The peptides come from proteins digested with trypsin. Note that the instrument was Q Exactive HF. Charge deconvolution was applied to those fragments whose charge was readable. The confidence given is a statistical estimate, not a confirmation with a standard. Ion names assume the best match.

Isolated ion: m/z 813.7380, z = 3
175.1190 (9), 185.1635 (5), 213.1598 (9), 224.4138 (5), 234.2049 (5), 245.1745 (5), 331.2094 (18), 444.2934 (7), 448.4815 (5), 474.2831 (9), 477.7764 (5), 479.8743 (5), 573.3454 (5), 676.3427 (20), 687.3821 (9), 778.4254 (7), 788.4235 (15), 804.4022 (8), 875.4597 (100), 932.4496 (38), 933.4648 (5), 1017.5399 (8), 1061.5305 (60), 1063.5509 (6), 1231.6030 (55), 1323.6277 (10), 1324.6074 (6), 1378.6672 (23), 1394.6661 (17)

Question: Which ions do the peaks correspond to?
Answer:
- y(1) +R, 175.1190
- y(3) +GV, 331.2094
- y(4) +I, 444.2934
- y(5) +E, 573.3454
- y(6) +N, 687.3821
- y(7) +T, 788.4235
- y(8) +S, 875.4597
- y(9) +W, 1061.5305
- y(11) +DF, 1323.6277
- y(12) +A, 1394.6661
- b(4), 474.2831
- b(6) +SD, 676.3427
- b(7) +Q, 804.4022
- b(8) +Q, 932.4496
- b(11) +LAD, 1231.6030
- b(12) +F, 1378.6672

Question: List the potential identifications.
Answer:
  RLGFSDQQLADFWSTNEIGVR | confident

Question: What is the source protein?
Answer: Pyrimidine-specific carbamoyl phosphate synthase-aspartate carbamoyl transferase (BJF96_g2383, A0AA44WM57), residues 924 to 944; it is shared, with other genes numbering 1.